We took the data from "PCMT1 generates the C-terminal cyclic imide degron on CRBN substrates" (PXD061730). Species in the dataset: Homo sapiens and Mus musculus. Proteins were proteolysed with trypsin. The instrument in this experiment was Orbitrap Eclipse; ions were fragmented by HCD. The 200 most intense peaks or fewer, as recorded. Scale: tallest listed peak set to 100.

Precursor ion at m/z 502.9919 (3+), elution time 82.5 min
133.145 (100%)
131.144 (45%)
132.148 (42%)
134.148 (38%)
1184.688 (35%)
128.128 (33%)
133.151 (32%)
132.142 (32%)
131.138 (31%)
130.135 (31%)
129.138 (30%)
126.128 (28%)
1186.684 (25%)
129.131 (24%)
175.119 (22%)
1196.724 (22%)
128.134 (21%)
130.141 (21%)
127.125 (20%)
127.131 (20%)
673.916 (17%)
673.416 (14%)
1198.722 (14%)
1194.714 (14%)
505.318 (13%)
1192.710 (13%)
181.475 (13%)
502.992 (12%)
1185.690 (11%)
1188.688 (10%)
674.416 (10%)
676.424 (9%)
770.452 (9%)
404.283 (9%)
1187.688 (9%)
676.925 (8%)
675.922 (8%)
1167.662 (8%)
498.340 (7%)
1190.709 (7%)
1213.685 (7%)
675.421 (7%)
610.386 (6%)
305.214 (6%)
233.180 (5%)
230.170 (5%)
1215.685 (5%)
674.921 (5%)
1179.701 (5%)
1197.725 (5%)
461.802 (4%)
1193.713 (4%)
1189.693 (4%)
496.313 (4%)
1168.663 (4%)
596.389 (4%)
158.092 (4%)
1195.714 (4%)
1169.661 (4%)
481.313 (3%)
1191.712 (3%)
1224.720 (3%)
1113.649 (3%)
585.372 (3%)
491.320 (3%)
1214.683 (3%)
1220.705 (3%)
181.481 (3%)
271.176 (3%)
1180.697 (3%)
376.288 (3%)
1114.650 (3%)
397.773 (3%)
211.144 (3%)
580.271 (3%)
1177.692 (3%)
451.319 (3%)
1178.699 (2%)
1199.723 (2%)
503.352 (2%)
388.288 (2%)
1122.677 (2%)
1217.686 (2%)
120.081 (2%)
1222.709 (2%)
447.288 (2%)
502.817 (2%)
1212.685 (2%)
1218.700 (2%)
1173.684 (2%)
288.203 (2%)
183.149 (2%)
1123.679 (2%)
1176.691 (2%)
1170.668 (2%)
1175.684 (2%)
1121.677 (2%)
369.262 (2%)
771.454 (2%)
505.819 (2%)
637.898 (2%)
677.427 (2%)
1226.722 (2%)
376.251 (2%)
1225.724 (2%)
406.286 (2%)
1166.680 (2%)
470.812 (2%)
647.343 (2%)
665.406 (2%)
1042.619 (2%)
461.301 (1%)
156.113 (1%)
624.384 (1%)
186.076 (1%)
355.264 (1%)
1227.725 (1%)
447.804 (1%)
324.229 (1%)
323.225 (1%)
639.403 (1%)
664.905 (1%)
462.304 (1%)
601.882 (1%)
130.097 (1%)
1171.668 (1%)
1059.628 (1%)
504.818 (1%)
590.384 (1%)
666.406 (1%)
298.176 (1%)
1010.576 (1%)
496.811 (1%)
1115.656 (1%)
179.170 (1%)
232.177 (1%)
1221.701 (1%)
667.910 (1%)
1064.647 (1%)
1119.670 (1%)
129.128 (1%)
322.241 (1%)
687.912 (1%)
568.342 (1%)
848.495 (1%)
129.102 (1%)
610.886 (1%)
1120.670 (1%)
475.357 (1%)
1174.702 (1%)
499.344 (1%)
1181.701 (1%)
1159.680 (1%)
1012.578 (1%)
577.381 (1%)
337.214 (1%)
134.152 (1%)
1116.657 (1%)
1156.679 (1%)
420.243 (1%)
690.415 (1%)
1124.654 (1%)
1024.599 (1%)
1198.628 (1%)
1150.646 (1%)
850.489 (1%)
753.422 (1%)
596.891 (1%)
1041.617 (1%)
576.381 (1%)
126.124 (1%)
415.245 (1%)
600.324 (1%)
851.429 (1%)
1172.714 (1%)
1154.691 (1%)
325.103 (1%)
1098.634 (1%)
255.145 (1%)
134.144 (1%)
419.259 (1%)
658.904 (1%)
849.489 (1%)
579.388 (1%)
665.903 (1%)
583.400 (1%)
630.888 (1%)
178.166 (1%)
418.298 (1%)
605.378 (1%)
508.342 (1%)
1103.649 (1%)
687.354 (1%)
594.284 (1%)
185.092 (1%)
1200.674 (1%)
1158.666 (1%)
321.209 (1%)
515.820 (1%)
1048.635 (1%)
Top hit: [+304.2071]-K[+304.2071]GQSPLLR - 99%
Modifications: a TMTpro tag on the N-terminus and a TMTpro tag on K1; Formula: C55[13C]14H121N15[15N]4O17; Calculated mass: 1505.9539 Da; Explained intensity: 57%; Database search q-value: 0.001; Protein: Unconventional myosin-XVIIIa (Myo18a, Q9JMH9); Location: 909-916; Precursor neutral mass: 1505.954 Da
Labelled peaks: [(126.124, "reporter ion"), (126.128, "reporter ion"), (127.125, "reporter ion"), (127.131, "reporter ion"), (128.128, "reporter ion"), (128.134, "reporter ion"), (129.128, "reporter ion"), (129.131, "reporter ion"), (129.138, "reporter ion"), (130.135, "reporter ion"), (130.141, "reporter ion"), (131.138, "reporter ion"), (131.144, "reporter ion"), (132.142, "reporter ion"), (132.148, "reporter ion"), (133.145, "reporter ion"), (133.151, "reporter ion"), (134.144, "reporter ion"), (134.148, "reporter ion"), (134.152, "reporter ion"), (158.092, "y_1-17"), (175.119, "y_1"), (271.176, "y_2-17"), (288.203, "y_2"), (305.214, "cleaved tag"), (369.262, "b_1(2+)"), (397.773, "b_2(2+)"), (461.802, "b_3(2+)"), (462.304, "b_3(2+) M+1"), (481.313, "y_4-17"), (496.313, "b_4-18(2+)"), (496.811, "b_4-18(2+) M+1"), (498.340, "y_4"), (499.344, "y_4 M+1"), (502.992, "precursor(3+)"), (505.318, "b_4(2+)"), (505.819, "b_4(2+) M+1"), (568.342, "y_5-17"), (585.372, "y_5"), (610.386, "b_6(2+)"), (610.886, "b_6(2+) M+1"), (753.422, "y_7-17"), (770.452, "y_7"), (771.454, "y_7 M+1")]